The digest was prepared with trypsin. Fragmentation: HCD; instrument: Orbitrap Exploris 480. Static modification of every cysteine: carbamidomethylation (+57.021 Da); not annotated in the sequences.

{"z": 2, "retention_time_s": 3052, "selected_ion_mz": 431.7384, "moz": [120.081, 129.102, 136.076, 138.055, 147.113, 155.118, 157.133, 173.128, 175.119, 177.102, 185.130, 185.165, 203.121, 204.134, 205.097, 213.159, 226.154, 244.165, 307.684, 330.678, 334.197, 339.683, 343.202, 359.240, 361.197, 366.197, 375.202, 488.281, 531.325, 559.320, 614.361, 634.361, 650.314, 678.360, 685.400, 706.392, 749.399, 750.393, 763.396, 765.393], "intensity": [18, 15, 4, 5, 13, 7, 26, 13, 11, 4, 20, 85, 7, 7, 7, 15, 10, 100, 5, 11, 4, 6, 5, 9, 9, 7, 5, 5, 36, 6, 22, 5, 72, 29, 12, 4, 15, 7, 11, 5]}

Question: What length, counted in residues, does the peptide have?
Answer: Number of residues: 8.

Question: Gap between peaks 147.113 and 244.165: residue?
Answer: With a residue mass of 97.053, proline (P) matches the gap of 97.052.

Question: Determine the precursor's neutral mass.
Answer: Result 861.462 Da; calc: (m/z − 1.00728) × 2.

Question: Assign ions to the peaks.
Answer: 120.081 -> imm. F, 129.102 -> y1-H2O, 147.113 -> y1, 177.102 -> int(GF-CO), 185.165 -> a2, 205.097 -> int(GF), 213.159 -> b2, 226.154 -> y2-H2O, 244.165 -> y2, 650.314 -> y6, 763.396 -> y7

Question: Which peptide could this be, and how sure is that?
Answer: VIGFSDPK
Confidence in the match: 98%
Other candidates: none found

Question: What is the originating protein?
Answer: Aspartate carbamoyltransferase (pyrB, A0AAQ0LIV2, Bacteroides intestinalis), residues 67 to 74; the same sequence is also encoded elsewhere (other genes: 1).